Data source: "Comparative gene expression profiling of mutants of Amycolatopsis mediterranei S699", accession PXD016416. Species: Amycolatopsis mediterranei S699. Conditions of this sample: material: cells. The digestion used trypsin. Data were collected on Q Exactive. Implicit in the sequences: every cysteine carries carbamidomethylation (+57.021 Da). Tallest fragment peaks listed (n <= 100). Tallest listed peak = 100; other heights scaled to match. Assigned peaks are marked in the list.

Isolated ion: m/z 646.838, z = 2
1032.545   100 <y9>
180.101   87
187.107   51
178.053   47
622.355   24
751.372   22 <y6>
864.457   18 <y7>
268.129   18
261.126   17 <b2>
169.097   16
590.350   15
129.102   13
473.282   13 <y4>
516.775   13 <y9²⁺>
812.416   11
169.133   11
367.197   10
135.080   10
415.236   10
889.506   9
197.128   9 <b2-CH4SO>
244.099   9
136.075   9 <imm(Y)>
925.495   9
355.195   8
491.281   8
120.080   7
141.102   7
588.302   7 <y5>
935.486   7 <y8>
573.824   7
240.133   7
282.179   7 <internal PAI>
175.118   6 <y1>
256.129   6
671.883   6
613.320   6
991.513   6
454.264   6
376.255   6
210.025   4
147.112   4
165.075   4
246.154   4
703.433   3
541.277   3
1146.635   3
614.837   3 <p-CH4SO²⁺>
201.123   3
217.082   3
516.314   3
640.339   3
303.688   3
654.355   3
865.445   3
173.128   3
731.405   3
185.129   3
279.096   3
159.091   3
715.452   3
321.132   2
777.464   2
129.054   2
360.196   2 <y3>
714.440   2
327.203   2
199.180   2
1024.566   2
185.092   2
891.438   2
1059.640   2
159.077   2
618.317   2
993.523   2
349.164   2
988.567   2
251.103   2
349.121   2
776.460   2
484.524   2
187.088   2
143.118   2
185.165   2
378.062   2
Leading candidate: LM[Oxidation]PAIYDLANR [firm]
Modified residues: oxidation on M2; Elemental formula: C57H93N15O17S; Matched intensity: 30%; Source protein: Glucose-6-phosphate 1-dehydrogenase (zwf, A0A9R0U899); Species: Amycolatopsis mediterranei; Observed mass: 1291.661 Da; Residues whose order the peaks leave open: L1-M2, A9-N10